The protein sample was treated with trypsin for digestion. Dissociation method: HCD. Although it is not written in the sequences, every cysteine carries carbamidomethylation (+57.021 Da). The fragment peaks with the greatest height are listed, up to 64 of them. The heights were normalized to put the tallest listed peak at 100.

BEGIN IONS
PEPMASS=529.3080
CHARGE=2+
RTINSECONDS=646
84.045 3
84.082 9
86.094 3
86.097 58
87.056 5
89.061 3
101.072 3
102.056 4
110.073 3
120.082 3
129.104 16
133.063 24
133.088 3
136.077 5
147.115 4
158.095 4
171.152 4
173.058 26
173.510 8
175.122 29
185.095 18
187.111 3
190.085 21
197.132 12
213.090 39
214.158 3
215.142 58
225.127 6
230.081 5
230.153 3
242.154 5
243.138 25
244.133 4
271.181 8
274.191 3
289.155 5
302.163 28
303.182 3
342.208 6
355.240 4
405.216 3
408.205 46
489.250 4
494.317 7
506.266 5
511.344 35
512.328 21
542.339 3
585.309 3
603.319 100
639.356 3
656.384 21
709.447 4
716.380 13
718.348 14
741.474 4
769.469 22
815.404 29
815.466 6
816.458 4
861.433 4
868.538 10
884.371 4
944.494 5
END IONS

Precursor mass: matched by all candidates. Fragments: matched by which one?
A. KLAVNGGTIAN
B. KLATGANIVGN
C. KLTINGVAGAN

B (KLATGANIVGN). Matched b and y fragment ions: 1 for A, 7 for B and 1 for C.

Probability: 99%
Peak assignments:
133.063  y1
190.085  y2
289.155  y3
542.339  b6
656.384  b7
769.469  b8
868.538  b9
173.058  y2-NH3
639.356  b7-NH3
741.474  a8
84.082  imm K-NH3
86.097  imm L/I
87.056  imm N